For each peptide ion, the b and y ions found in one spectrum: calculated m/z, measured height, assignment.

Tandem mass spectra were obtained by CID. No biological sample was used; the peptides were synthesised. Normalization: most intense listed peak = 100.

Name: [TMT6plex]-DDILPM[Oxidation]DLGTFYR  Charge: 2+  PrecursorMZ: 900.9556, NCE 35
756.404   100 = y6+
460.224   65 = b2+
686.392   60 = b4+
573.308   32 = b3+
1045.507   32 = b7+
1115.519   23 = y9+
345.197   12 = b1+
871.431   10 = y7+
1341.687   10 = y11+
1228.603   6 = y10+
643.320   4 = y5+
1456.714   4 = y12+
485.251   2 = y3+
783.445   2 = b5+
1158.591   2 = b8+
1626.792   2 = b12+
338.182   1 = y2+
586.298   1 = y4+

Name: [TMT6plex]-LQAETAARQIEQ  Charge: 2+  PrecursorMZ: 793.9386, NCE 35
671.393   100 = b4+
772.440   88 = b5+
916.485   85 = y8+
1244.623   81 = y11+
1116.564   77 = y10+
471.313   69 = b2+
914.514   65 = b7+
343.254   62 = b1+
535.811   58 = b8++
843.477   58 = b6+
599.841   42 = b9++
673.363   42 = y5+
744.400   42 = y6+
1045.527   38 = y9+
542.350   35 = b3+
815.437   19 = y7+
1070.616   19 = b8+
656.383   15 = b10++
720.904   15 = b11++
1311.758   15 = b10+
523.267   8 = y9++
517.262   4 = y4+

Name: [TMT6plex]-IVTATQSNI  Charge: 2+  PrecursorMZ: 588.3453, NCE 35
843.514   100 = b6+
614.407   92 = b4+
715.455   70 = b5+
930.546   64 = b7+
442.323   62 = b2+
543.370   48 = b3+
562.283   40 = y5+
333.177   38 = y3+
343.254   32 = b1+
734.368   30 = y7+
461.235   26 = y4+
246.145   22 = y2+
633.320   16 = y6+
1044.589   16 = b8+
833.436   12 = y8+

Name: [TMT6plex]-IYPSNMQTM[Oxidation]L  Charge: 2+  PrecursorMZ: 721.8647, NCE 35
506.318   100 = b2+
937.412   90 = y8+
690.402   73 = b4+
1063.544   40 = b7+
343.254   23 = b1+
1100.475   20 = y9+
1164.592   17 = b8+
380.185   15 = y3+
639.284   15 = y5+
935.486   15 = b6+
804.445   12 = b5+
508.244   10 = y4+
279.137   8 = y2+
603.370   5 = b3+
753.327   5 = y6+

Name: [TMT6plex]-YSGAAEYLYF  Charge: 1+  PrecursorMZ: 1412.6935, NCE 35
1084.551   100 = b8+
971.467   94 = b7+
808.404   91 = b6+
1247.615   47 = b9+
679.361   34 = b5+
608.324   29 = b4+
537.287   13 = b3+
480.266   8 = b2+
393.234   1 = b1+

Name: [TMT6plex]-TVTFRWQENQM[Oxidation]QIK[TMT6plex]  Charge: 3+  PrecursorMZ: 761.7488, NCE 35
725.372   100 = y9++
376.276   95 = y1+
639.346   95 = b8++
489.360   60 = y2+
617.418   45 = y3+
696.367   45 = b9++
897.943   45 = b12++
954.485   45 = b13++
574.824   40 = b7++
977.014   40 = y13++
417.755   30 = b5++
531.334   30 = b3+
834.503   30 = b5+
927.480   30 = y12++
1006.555   30 = y6+
833.914   25 = b11++
331.218   20 = b1+
430.286   20 = b2+
678.402   20 = b4+
1148.641   15 = b7+
803.422   10 = y10++
876.956   10 = y11++
892.512   10 = y5+
1020.583   10 = b6+
632.332   5 = y8++
1135.598   5 = y7+
1277.684   5 = b8+

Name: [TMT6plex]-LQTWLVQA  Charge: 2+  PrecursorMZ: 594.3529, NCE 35
970.592   100 = b6+
871.524   60 = b5+
218.114   23 = y2+
758.440   16 = b4+
572.361   14 = b3+
317.182   12 = y3+
430.266   7 = y4+
471.313   5 = b2+

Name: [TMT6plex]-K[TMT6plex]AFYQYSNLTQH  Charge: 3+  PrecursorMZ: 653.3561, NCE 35
787.443   100 = b9++
901.996   100 = b11++
837.966   95 = b10++
730.901   92 = b8++
630.363   38 = b6++
548.831   31 = b5++
673.879   24 = b7++
484.802   10 = b4++
587.428   10 = b1+
403.270   6 = b3++
498.267   6 = y4+
385.183   5 = y3+
612.310   5 = y5+
862.405   5 = y7+
284.135   4 = y2+
699.342   4 = y6+
805.534   4 = b3+
968.597   3 = b4+
1096.656   3 = b5+
294.218   1 = b1++
329.736   1 = b2++
431.706   1 = y7++
658.465   1 = b2+
990.464   1 = y8+
1153.527   1 = y9+

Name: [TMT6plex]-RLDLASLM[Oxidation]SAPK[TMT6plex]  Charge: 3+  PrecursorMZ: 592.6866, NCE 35
473.328   100 = y2+
652.366   51 = b10++
573.331   24 = b8++
631.398   21 = y4+
307.695   18 = b3++
499.813   18 = b7++
616.847   18 = b9++
544.366   9 = y3+
237.168   7 = y2++
778.433   7 = y5+
376.276   6 = y1+
443.271   6 = b6++
998.620   4 = b7+
399.755   3 = b5++
614.382   3 = b3+
798.503   3 = b5+
1162.670   3 = y9+
364.237   1 = b4++
885.536   1 = b6+

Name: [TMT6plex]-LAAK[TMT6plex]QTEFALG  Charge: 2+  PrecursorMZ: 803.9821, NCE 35
709.924   100 = b9++
674.405   48 = b8++
766.466   41 = b10++
600.871   25 = b7++
485.328   4 = b3+
536.271   4 = y5+
1264.710   4 = y10+
343.254   3 = b1+
414.291   2 = b2+
842.586   2 = b4+
1122.636   2 = y8+
1193.673   2 = y9+
485.826   1 = b5++
970.645   1 = b5+
1200.735   1 = b7+

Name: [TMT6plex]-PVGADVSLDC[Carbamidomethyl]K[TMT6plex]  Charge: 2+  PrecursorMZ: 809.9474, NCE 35
536.306   100 = y2+
1083.588   87 = b9+
669.377   85 = b5+
950.518   67 = y6+
1193.603   28 = y9+
851.449   25 = y5+
768.445   20 = b6+
1065.545   17 = y7+
426.291   16 = b2+
764.417   14 = y4+
651.333   13 = y3+
483.313   11 = b3+
855.477   11 = b7+
554.350   10 = b4+
376.276   7 = y1+
968.561   6 = b8+
1136.582   6 = y8+
1292.672   6 = y10+
1243.619   4 = b10+
597.305   1 = y9++

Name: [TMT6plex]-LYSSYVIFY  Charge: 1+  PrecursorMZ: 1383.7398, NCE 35
1055.597   100 = b7+
942.513   90 = b6+
1202.666   62 = b8+
843.445   42 = b5+
680.382   13 = b4+
593.350   6 = b3+
506.318   4 = b2+

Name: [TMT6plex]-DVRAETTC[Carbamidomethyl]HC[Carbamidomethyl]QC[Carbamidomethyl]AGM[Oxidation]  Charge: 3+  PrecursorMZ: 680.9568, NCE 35
650.319   100 = b9++
794.364   84 = b11++
938.409   53 = b14++
848.837   44 = y14++
909.898   44 = b13++
345.197   38 = b1+
582.201   34 = y5+
730.335   34 = b10++
874.379   22 = b12++
742.232   16 = y6+
454.142   12 = y4+
520.164   12 = y8++
400.727   9 = b5++
223.075   6 = y2+
294.112   6 = y3+
501.775   6 = b7++
570.688   6 = y9++
621.212   6 = y10++
879.291   6 = y7+
901.494   6 = b6+
451.251   3 = b6++
671.404   3 = b4+
685.733   3 = y11++